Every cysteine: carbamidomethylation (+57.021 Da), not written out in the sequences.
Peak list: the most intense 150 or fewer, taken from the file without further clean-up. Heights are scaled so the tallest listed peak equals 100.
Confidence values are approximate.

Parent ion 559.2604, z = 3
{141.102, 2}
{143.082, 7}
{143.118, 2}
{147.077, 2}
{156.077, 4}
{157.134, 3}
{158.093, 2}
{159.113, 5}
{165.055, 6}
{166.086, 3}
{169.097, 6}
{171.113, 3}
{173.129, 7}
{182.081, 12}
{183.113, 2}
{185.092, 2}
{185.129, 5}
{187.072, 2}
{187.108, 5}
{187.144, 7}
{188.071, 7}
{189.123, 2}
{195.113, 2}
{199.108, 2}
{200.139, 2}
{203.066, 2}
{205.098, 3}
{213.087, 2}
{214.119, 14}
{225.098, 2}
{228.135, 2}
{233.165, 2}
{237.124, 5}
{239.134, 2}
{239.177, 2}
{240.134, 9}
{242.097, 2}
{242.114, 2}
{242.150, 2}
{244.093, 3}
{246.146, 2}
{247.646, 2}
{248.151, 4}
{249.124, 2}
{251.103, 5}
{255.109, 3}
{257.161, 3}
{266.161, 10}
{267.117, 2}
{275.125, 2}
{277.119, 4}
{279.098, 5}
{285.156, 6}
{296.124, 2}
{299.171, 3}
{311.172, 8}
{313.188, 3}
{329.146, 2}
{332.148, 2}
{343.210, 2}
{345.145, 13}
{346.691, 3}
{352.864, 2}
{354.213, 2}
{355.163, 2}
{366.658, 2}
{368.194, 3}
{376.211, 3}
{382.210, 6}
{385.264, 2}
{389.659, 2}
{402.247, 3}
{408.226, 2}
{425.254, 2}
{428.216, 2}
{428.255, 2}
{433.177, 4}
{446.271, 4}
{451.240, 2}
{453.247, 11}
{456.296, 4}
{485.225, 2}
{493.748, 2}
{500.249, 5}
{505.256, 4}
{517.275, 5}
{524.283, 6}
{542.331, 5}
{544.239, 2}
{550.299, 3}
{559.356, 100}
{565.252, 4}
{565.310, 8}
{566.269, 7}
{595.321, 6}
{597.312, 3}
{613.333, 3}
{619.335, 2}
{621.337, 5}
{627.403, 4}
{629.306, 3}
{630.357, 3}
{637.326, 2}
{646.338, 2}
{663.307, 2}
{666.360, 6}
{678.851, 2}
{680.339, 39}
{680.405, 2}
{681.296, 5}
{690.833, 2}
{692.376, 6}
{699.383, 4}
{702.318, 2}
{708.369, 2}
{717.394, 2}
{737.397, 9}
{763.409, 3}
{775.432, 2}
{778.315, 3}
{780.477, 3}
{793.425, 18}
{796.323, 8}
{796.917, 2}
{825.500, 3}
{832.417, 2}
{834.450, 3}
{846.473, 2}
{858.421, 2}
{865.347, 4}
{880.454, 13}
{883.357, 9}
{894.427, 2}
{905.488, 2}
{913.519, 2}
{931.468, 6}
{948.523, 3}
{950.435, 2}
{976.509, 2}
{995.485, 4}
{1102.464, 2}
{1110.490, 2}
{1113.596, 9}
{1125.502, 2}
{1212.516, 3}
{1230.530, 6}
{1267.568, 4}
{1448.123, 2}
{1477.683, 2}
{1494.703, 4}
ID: HKQGDDDSIDRLNY
Estimated probability: 99%
Competing matches: nothing close
Mods: none | Precursor mass error: -0.2 ppm | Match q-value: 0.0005 | Protein: Innexin (inx-13, O44887) | Location: 12-25 | Observed mass: 1674.759 Da
Fragment ions:
| m/z | ion |
|---|---|
| 182.08 | y1 |
| 248.15 | b2-H2O |
| 266.16 | b2 |
| 275.13 | b5-NH3++ |
| 279.10 | y2-NH3 |
| 296.12 | y2 |
| 332.15 | b6-H2O++ |
| 376.21 | b3-H2O |
| 389.66 | b7-H2O++ |
| 433.18 | b8-H2O++ |
| 451.24 | b4 |
| 565.31 | y4 |
| 566.27 | b5 |
| 663.31 | y5-NH3 |
| 680.34 | y5 |
| 681.30 | b6 |
| 690.83 | b12++ |
| 778.32 | b7-H2O |
| 793.43 | y6 |
| 796.32 | b7 |
| 865.35 | b8-H2O |
| 880.45 | y7 |
| 883.36 | b8 |
| 995.49 | y8 |
| 1267.57 | b11 |
| 1494.70 | b13 |

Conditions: Source species: Caenorhabditis elegans. Peptides were produced with chymotrypsin as the protease.